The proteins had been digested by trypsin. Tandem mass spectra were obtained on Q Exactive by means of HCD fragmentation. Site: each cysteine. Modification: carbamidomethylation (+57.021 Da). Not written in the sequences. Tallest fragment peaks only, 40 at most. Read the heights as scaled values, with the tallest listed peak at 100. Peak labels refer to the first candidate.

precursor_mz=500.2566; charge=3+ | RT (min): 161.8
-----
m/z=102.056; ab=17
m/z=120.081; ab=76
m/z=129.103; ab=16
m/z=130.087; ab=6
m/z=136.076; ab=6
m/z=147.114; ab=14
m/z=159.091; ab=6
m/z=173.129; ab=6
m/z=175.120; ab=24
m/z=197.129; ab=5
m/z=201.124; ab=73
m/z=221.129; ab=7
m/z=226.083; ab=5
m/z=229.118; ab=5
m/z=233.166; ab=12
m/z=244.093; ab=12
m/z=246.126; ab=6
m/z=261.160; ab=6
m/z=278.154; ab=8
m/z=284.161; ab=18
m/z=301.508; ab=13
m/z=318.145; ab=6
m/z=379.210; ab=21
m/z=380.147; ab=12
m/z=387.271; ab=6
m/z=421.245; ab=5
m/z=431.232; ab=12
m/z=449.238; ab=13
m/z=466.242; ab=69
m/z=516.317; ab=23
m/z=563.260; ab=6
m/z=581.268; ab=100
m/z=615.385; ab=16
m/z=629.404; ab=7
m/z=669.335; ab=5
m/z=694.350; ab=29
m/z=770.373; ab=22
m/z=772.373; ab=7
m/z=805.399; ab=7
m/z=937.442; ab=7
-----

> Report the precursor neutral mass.
From (m/z − 1.00728) × 3 we get 1497.748 Da.

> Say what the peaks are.
581.268 → y5+
120.081 → imm F
201.124 → b2+
466.242 → y4+
694.350 → y6+
175.120 → y1+
379.210 → y3+
284.161 → b3-H2O+
102.056 → imm E
449.238 → b4+
233.166 → int. FI-CO
244.093 → int. NE
431.232 → b4-H2O+
937.442 → y8+
805.399 → b7+
563.260 → y5-H2O+
261.160 → int. FI
173.129 → a2+
229.118 → int. LD
421.245 → a4+
226.083 → int. NE-H2O

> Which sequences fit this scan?
1. ISTFINELDSGFR (0.99)